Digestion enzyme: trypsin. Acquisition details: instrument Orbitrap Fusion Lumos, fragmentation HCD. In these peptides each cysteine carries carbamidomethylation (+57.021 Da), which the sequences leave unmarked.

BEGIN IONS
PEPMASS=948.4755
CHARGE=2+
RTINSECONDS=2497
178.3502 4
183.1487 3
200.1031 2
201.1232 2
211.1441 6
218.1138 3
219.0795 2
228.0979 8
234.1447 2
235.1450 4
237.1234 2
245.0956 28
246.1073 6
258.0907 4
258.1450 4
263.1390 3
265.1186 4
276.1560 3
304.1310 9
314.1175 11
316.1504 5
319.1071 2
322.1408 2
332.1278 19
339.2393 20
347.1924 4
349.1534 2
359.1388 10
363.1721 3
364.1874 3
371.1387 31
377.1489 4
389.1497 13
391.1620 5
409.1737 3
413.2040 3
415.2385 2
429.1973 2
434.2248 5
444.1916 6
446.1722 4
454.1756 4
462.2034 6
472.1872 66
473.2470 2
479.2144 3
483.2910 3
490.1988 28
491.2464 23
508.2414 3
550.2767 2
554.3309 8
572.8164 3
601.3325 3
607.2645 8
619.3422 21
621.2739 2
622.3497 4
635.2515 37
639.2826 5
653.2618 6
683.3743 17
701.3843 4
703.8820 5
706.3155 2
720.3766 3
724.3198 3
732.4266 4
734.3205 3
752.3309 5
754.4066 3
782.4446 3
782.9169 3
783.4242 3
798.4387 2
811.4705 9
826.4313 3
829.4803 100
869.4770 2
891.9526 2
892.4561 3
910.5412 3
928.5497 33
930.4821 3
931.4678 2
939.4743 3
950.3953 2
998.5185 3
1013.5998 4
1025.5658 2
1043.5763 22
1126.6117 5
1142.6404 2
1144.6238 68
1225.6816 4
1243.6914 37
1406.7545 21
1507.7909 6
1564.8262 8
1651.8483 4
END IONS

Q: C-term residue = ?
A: The residue is lysine (K).

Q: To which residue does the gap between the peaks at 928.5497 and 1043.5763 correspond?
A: A residue mass of 115.0269, that of aspartate (D), matches the observed gap of 115.0266.

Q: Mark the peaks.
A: 183.1487 (PL-CO internal); 201.1232 (VT internal); 211.1441 (PL internal); 219.0795 (MS internal); 228.0979 (SGT-H2O internal); 235.1450 (YV-CO internal); 237.1234 (TY-CO internal); 245.0956 (b2); 246.1073 (SGT internal); 258.1450 (y2-H2O); 263.1390 (YV internal); 265.1186 (TY internal); 276.1560 (y2); 304.1310 (a3); 314.1175 (b3-H2O); 316.1504 (VTD internal); 322.1408 (GTY internal); 332.1278 (b3); 339.2393 (PLK internal); 347.1924 (y3); 364.1874 (TYV internal); 371.1387 (b4-H2O); 377.1489 (MSGT internal); 389.1497 (b4); 409.1737 (SGTY internal); 413.2040 (TDVP internal); 434.2248 (y4); 462.2034 (a5); 472.1872 (b5-H2O); 479.2144 (YVTD internal); 483.2910 (PLKGS internal); 490.1988 (b5); 491.2464 (y5); 554.3309 (PLKGSA internal); 572.8164 (y11++); 601.3325 (y6-H2O); 619.3422 (y6); 622.3497 (y12++); 635.2515 (b6-H2O); 653.2618 (b6); 703.8820 (y13++); 732.4266 (y7); 734.3205 (b7-H2O); 752.3309 (b7); 754.4066 (y14++); 782.9169 (y15++); 783.4242 (y15++ 13C); 811.4705 (y8-H2O); 826.4313 (y16++); 829.4803 (y8); 891.9526 (y17++); 892.4561 (y17++ 13C); 910.5412 (y9-H2O); 928.5497 (y9); 939.4743 (parent-H2O++); 950.3953 (b9-H2O); 1025.5658 (y10-H2O); 1043.5763 (y10); 1126.6117 (y11-H2O); 1144.6238 (y11); 1225.6816 (y12-H2O); 1243.6914 (y12); 1406.7545 (y13); 1507.7909 (y14); 1564.8262 (y15); 1651.8483 (y16)

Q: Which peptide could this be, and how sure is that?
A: (+42.01)-AMSGTYVTDVPLKGSAEK
Probability: 99%

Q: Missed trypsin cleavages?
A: 1 in total, after K13.

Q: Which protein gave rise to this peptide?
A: (thale cress) hypothetical protein (At1g14960, A0A178WI56), residues 2 to 19.

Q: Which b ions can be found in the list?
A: b2, b3, b4, b5, b6 and b7.